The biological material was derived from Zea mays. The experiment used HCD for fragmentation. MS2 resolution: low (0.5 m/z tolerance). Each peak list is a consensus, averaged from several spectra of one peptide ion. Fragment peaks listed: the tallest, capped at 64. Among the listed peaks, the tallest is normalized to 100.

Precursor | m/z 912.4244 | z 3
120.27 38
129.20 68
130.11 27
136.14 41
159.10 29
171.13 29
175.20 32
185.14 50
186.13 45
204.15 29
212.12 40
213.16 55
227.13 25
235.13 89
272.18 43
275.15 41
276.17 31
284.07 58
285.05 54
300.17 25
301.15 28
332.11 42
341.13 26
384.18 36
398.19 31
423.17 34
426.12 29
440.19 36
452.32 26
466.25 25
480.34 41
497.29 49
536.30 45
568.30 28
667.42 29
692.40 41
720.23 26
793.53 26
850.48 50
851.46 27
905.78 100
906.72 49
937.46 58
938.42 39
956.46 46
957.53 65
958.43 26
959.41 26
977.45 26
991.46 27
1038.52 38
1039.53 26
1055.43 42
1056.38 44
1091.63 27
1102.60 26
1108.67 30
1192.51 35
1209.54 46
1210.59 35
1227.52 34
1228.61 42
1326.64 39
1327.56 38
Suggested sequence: GTAVNVQC(cam)M(ox)VFGNMGN(deam)TSGTGVLFTR - 50% or GTAVNVQC(cam)M(ox)VFGN(deam)MGNTSGTGVLFTR - 30% or something unlisted - 20%
Annotation, assuming the first: imm(F) 120.27; b2+ 159.10; y1+ 175.20; b3-H2O+ or y3++ 212.12; a4+ 301.15; y3+ 423.17; b5-NH3+ or y8++ 426.12; y4+ 536.30; y6+ 692.40; y7+ 793.53; y8+ 850.48; y8+ isotope 851.46; y9+ 937.46; y9+ isotope 938.42; b9+ 977.45; y10+ 1038.52; y10+ isotope 1039.53; b22-H2O++ 1091.63